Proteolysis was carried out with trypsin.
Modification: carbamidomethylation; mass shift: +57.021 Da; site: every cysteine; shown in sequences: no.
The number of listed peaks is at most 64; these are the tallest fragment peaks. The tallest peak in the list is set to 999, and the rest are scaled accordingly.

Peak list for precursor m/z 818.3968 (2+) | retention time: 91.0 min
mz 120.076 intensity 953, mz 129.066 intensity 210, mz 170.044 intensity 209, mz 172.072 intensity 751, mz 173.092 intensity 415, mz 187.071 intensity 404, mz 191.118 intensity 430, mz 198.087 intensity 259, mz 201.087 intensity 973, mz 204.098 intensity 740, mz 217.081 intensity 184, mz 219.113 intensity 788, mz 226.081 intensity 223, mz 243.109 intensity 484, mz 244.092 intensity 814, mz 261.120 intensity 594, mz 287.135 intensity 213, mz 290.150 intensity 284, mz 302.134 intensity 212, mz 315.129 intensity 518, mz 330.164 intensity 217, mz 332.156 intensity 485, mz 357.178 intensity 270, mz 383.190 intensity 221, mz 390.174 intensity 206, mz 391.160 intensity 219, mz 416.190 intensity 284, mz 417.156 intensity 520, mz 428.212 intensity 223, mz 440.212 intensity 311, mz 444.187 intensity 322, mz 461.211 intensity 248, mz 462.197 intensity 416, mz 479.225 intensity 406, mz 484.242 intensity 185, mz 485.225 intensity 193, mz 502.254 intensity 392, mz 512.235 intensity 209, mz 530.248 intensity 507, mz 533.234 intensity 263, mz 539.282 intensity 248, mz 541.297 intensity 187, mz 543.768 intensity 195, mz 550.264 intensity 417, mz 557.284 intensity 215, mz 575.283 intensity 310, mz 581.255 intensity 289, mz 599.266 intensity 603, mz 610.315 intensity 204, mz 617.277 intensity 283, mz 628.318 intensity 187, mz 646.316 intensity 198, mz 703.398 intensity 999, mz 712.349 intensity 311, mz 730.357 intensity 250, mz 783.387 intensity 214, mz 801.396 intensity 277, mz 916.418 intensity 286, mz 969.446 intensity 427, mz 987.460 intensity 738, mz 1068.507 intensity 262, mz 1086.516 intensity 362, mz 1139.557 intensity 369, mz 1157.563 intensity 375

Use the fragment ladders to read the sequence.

At charge 2+, a precursor m/z of 818.3968 gives a neutral mass of 1634.779 Da.

In the y series, reading runs from the C-terminus and begins at water plus a proton (19.018):
y2 204.098: +185.080 = possibly A + N, or G + Q
y3 261.120: +57.022 = G
y4 332.156: +71.036 = A
y5 479.225: +147.069 = F
y6 550.264: +71.039 = A
Beyond the last y ion, up to the whole peptide (MH+): 1085.52 = an unread stretch

Start at 1.007 (a proton) and follow the b series from the N-terminus:
b2 201.087: +200.080 = possibly A + E
b3 302.134: +101.047 = T
b4 417.156: +115.022 = D
b5 530.248: +113.092 = L/I
b6 617.277: +87.029 = S
b7 730.357: +113.080 = L/I
b8 801.396: +71.039 = A
b9 916.418: +115.022 = D
b10 987.460: +71.042 = A
b11 1086.516: +99.056 = V
b12 1157.563: +71.047 = A

Together the steps give [200.080 Da]TDLSLADAVAFAG[185.080 Da], with each open stretch written as its mass. Each L may be isoleucine.

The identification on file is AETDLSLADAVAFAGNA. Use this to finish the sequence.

AE accounts for the 200.080 gap (calc. 200.080).
NA accounts for the 185.080 gap (calc. 185.080).
The whole peptide comes to 1634.779 Da, against 1634.779 measured.

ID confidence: 0.99
Peak labels: y2 at 204.098, y3 at 261.120, y4 at 332.156, y5 at 479.225, y6 at 550.264, b2 at 201.087, b3 at 302.134, b4 at 417.156, b5 at 530.248, b6 at 617.277, b7 at 730.357, b8 at 801.396, b9 at 916.418, b10 at 987.460, b11 at 1086.516, b12 at 1157.563, y2-NH3 at 187.071, y3-H2O at 243.109, y3-NH3 at 244.092, y4-NH3 at 315.129, y5-NH3 at 462.197, y6-NH3 at 533.234, b5-H2O at 512.235, b6-H2O at 599.266, b7-H2O at 712.349, b8-H2O at 783.387, b10-H2O at 969.446, b11-H2O at 1068.507, b12-H2O at 1139.557, a2 at 173.092, AG internal at 129.066, GN internal at 172.072, AF-CO internal at 191.118, TD internal at 217.081, AF internal at 219.113, AFA internal at 290.150, TDL internal at 330.164, ADAV internal at 357.178, FAGN internal at 390.174